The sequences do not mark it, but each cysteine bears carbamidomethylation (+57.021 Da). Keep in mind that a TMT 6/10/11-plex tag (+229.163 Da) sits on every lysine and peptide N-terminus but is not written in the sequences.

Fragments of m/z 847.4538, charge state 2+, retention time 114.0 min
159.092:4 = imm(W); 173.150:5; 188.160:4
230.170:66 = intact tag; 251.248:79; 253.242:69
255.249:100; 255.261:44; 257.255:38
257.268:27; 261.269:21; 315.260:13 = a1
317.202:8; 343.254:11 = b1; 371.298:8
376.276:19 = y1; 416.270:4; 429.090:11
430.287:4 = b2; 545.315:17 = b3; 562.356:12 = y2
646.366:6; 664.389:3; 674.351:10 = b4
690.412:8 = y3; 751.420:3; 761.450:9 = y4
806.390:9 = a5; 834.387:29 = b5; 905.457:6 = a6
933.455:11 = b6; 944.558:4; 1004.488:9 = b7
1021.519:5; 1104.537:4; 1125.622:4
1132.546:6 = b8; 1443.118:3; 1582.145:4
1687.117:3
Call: ISDECVAQWK
Reliability: 0.99
Next best: none found
Calculated monoisotopic mass: 1692.8911 Da
Explained intensity: 35%
From protein: Tyrosine--tRNA ligase (A0A3Q2FZ91)
Position in protein: 498-507
Protein's organism: Cyprinodon variegatus
Neutral mass: 1692.893 Da
Termini: one end was not made by the enzyme
Order taken from the database: none

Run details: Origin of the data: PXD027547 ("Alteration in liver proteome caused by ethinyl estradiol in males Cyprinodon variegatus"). Sample species: Cyprinodon variegatus. Sample conditions: run type: fraction series; material: liver; sex: male; TMT mix: 5 ethinyl estradiol 100 ng/L pools and 5 solvent control (DMSO) pools; time: 7 days exposure. The digestion used trypsin. Spectrometer: LTQ Orbitrap Elite.